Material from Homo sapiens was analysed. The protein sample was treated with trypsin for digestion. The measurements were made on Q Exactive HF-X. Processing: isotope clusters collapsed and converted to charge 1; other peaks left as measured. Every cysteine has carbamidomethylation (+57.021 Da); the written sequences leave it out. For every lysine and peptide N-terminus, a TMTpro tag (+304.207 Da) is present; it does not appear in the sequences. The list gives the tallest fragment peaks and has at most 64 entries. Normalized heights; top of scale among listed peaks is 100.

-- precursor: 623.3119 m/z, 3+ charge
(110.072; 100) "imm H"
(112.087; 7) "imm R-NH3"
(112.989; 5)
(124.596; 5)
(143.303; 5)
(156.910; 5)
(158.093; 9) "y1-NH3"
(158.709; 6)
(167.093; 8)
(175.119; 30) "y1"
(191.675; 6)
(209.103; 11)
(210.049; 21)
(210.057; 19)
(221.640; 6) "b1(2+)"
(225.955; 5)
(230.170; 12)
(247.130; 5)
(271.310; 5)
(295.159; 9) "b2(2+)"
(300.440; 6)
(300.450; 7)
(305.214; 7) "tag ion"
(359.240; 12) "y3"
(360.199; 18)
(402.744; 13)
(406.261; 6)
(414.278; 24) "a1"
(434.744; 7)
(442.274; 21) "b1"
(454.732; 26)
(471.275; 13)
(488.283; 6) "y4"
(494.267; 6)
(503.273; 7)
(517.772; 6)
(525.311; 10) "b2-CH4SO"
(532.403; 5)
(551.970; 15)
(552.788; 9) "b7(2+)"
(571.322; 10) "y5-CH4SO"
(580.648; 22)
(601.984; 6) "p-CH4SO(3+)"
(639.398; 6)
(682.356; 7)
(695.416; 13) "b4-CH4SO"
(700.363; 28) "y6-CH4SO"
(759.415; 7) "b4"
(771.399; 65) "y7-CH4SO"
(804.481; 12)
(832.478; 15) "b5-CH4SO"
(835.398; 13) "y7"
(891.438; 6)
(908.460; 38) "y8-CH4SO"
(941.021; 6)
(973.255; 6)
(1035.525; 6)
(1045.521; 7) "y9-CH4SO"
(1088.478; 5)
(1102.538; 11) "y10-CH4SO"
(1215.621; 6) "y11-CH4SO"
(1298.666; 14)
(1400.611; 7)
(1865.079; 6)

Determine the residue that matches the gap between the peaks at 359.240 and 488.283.
The gap equals 129.043 and corresponds to glutamate (E), which has a residue mass of 129.043.

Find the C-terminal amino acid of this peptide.
Arginine, written R.

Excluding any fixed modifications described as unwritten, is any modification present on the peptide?
The answer is yes: oxidation on M2 and oxidation on M9.

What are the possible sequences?
1. HM[Oxidation]LGHHAEM[Oxidation]EIAR - 99%

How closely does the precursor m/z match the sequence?
Compared with the calculated m/z (623.3124), the error amounts to -0.8 ppm.